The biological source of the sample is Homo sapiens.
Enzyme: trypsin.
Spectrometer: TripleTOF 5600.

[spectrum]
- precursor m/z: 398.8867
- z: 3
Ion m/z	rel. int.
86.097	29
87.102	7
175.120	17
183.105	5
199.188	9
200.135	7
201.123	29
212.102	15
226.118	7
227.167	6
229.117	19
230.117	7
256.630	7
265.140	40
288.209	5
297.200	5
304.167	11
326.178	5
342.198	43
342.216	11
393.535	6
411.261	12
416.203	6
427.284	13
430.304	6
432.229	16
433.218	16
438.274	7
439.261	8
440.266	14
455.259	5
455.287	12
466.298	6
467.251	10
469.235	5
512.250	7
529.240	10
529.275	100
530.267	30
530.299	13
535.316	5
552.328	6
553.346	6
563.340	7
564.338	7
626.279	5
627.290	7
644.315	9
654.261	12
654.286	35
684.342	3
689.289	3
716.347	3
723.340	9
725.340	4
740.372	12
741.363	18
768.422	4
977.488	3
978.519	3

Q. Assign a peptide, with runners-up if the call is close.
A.
1. IDIIPNPQER (high, 99%)

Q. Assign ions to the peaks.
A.
86.097: immonium L/I
87.102: immonium L/I isotope
175.120: y1+
201.123: a2+
212.102: internal-PN
226.118: internal-PQ
229.117: b2+
256.630: y4-NH3++
265.140: y4++
304.167: y2+
342.198: b3+
438.274: internal-IIPN
455.287: b4+
512.250: y4-NH3+
529.275: y4+
626.279: y5-NH3+
723.340: y6-NH3+
740.372: y6+

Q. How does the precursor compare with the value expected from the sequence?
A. The calculated m/z comes out at 398.8874, for an error of -1.8 ppm.

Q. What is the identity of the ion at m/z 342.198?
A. The annotation at m/z 342.198 is b3+, which stands for the first 3 residues (IDI), charge 1+.